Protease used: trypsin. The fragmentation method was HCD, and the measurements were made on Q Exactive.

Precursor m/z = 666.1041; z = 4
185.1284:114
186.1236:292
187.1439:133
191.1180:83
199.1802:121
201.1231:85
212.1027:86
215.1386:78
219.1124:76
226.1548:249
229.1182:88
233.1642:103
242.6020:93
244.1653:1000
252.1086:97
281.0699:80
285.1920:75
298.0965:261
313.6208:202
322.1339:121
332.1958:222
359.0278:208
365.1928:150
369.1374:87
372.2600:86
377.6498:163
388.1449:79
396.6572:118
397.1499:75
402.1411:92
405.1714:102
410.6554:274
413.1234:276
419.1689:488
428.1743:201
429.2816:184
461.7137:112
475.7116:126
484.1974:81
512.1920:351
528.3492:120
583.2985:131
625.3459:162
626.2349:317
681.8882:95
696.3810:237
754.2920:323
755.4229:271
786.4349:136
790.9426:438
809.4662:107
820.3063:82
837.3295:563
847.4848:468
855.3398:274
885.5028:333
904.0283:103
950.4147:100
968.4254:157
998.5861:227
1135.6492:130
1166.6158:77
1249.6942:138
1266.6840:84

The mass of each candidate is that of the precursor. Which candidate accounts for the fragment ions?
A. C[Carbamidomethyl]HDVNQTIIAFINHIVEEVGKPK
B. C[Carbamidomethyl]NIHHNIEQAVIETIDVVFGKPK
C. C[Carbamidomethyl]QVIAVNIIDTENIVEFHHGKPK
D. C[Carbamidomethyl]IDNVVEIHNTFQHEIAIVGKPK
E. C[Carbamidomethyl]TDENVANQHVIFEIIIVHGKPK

Result: A, C[Carbamidomethyl]HDVNQTIIAFINHIVEEVGKPK. Counting the matched b and y ions gives 25 for A, 3 for B, 3 for C, 4 for D and 3 for E.

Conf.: 99%
Assignments:
185.1284  int IA
186.1236  int GK
187.1439  int TI-28
191.1180  int AF-28
201.1231  int VE-28
215.1386  int TI
219.1124  int AF
226.1548  y2-18
229.1182  int VE
244.1653  y2
252.1086  int NH
285.1920  int VGK
298.0965  b2
313.6208  b5(2+)
332.1958  int IAF
365.1928  int INH
369.1374  b6-17(2+)
372.2600  y3
377.6498  b6(2+)
413.1234  b3
419.1689  b7-18(2+)
428.1743  b7(2+)
429.2816  y4
475.7116  b8-18(2+)
484.1974  a4
512.1920  b4
528.3492  y5
625.3459  y11(2+)
626.2349  b5
681.8882  y12(2+)
754.2920  b6
755.4229  y13(2+)
786.4349  y7
790.9426  y14(2+)
837.3295  b7-18
847.4848  y15(2+)
855.3398  b7
885.5028  y8
904.0283  y16(2+)
950.4147  b8-18
968.4254  b8
998.5861  y9
1135.6492  y10
1249.6942  y11